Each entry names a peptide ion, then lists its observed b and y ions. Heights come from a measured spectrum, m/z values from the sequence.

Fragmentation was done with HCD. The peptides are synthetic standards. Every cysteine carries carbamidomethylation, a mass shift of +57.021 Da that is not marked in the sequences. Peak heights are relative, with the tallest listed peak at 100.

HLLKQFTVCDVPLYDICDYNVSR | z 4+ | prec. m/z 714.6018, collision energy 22
175.119	5	y(1)+
251.150	3	b(2)+
262.151	25	y(2)+
319.666	2	y(5)++
361.219	10	y(3)+
364.234	2	b(3)+
377.180	2	y(6)++
414.882	1	b(10)+++
434.756	1	b(7)++
447.904	2	b(11)+++
457.195	47	y(7)++
475.262	20	y(4)+
480.255	11	b(12)+++
484.290	3	b(8)++
492.329	1	b(4)+
513.737	24	y(8)++
517.950	4	b(13)+++
564.305	2	b(9)++
571.251	7	y(9)++
572.304	7	b(14)+++
610.647	8	b(15)+++
621.819	11	b(10)++
638.326	25	y(5)+
648.341	6	b(16)+++
652.782	9	y(10)++
671.353	71	b(11)++
701.685	1	b(17)+++
719.879	6	b(12)++
753.353	47	y(6)+
757.851	4	y(12)++
776.421	60	b(13)++
794.382	1	b(19)+++
857.953	15	b(14)++
865.419	2	b(21)+++
894.429	1	b(22)+++
913.383	86	y(7)+
915.466	100	b(15)++
967.572	2	b(8)+
972.008	17	b(16)++
1026.467	8	y(8)+
1052.024	2	b(17)++
1109.537	4	b(18)++
1141.494	9	y(9)+
1191.069	1	b(19)++
1242.630	1	b(10)+
1248.090	1	b(20)++
1304.558	3	y(10)+
1341.698	6	b(11)+

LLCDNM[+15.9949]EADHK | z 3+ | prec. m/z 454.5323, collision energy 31
147.113	27	y(1)+
227.175	34	b(2)+
284.172	75	y(2)+
399.199	21	y(3)+
430.682	13	y(7)++
470.236	29	y(4)+
488.195	9	y(8)++
568.211	100	y(9)++
599.278	31	y(5)+
624.753	38	y(10)++
746.314	9	y(6)+
860.357	19	y(7)+
975.384	22	y(8)+

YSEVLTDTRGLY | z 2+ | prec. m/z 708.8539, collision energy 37
182.081	7	y(1)+
251.103	20	b(2)+
295.165	1	y(2)+
352.187	1	y(3)+
380.145	24	b(3)+
479.214	5	b(4)+
508.288	5	y(4)+
519.285	1	y(9)++
592.298	1	b(5)+
609.336	100	y(5)+
618.317	1	b(11)++
724.362	18	y(6)+
825.410	45	y(7)+
938.494	56	y(8)+
1037.563	22	y(9)+
1065.521	1	b(9)+
1122.543	1	b(10)+
1166.605	11	y(10)+
1235.627	2	b(11)+
1253.637	10	y(11)+

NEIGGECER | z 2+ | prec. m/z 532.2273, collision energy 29
175.119	4	y(1)+
244.093	51	b(2)+
304.162	1	y(2)+
354.142	2	y(6)++
357.177	19	b(3)+
410.685	6	y(7)++
414.198	1	b(4)+
464.192	6	y(3)+
593.235	3	y(4)+
650.256	13	y(5)+
707.278	100	y(6)+
820.362	59	y(7)+
949.404	1	y(8)+

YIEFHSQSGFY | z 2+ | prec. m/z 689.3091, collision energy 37
182.081	100	y(1)+
277.155	29	b(2)+
329.150	24	y(2)+
406.197	20	b(3)+
473.203	6	y(4)+
553.266	6	b(4)+
601.262	5	y(5)+
688.294	3	y(6)+
690.325	25	b(5)+
777.357	17	b(6)+
825.353	7	y(7)+
905.415	11	b(7)+
972.421	4	y(8)+
992.447	8	b(8)+
1049.469	19	b(9)+
1101.464	5	y(9)+
1196.537	4	b(10)+